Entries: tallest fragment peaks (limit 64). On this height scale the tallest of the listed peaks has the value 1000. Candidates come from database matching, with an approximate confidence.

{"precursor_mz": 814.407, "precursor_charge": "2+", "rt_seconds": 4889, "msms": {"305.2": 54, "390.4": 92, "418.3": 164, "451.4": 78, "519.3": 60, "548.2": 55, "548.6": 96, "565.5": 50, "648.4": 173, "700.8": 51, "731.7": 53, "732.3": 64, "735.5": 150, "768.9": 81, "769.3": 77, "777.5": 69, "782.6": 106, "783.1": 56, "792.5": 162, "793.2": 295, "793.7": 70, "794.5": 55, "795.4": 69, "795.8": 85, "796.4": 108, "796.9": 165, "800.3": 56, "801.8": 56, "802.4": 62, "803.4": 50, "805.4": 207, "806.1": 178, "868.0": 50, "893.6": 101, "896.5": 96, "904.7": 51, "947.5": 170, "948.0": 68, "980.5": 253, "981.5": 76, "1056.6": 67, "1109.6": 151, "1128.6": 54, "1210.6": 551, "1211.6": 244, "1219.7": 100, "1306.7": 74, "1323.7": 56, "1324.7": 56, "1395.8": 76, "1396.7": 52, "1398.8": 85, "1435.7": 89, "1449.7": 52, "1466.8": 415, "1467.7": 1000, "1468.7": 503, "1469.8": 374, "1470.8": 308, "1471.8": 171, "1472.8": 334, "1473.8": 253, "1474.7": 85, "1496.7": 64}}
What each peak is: y2-NH3 305.2; a1 390.4; b1 418.3; b2 519.3; b3 648.4; y5 732.3; b4-H2O 777.5; parent-H2O++ 805.4; b5 896.5; y7 980.5; y7 iso1 981.5; b6 1056.6; y8 1109.6; y9 1210.6; y9 iso1 1211.6; b7 1219.7; b8 1306.7; b9-H2O 1435.7
Possible identities:
1. (+304.21)-LTEFTC(+57.02)YSFR - very high, 99%
Theoretical neutral mass: 1626.8037 Da | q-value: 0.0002 | From protein: Fibronectin type III domain-containing protein 3B (FNDC3B, Q53EP0) | Location: 1020-1029 | Protein's organism: Homo sapiens | Observed mass: 1626.799 Da | Order not shown by the fragments: F4-T5, F9-R10

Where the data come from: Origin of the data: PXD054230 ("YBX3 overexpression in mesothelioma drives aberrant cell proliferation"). The sample material stems from Homo sapiens. Conditions of this sample: material: cultured cells; extract: OOPS interface (RNA-bound proteins); mixed conditions: mesothelioma patient-derived cell lines 7T, 8T, 13T and healthy primary control cells. Enzymatic digestion was performed using trypsin. Fragmentation was carried out by CID, with Orbitrap Fusion Lumos as the instrument. Low-resolution MS/MS; allow 0.5 m/z on fragment masses.